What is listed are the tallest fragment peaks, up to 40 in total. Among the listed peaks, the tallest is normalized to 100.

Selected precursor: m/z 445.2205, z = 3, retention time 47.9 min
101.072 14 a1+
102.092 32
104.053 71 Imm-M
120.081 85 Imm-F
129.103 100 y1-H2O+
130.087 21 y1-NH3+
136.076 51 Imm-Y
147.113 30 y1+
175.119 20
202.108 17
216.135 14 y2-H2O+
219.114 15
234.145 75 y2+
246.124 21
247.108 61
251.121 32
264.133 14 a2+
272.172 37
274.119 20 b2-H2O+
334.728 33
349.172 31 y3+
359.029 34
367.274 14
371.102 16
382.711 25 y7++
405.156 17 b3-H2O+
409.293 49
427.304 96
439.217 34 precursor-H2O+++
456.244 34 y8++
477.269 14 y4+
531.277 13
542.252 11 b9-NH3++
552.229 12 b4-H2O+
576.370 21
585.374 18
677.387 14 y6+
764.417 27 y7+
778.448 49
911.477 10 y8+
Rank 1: QYMFSSLKN[+0.9840]SK (confident, 99%)
Mods: deamidation on N9; Error: +1.0 ppm; Intensity explained: 56%; Cleavages seen: 7 of 10; Protein match: X-ray repair cross-complementing protein 5 (XRCC5, P13010); Position in protein: 432-442; Taxon: Homo sapiens; Observed mass: 1332.640 Da; Order not fixed by the main ion series: Q1-M3, S6-L7

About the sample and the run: Species sampled: Homo sapiens. The digestion used trypsin. Fragmentation: HCD.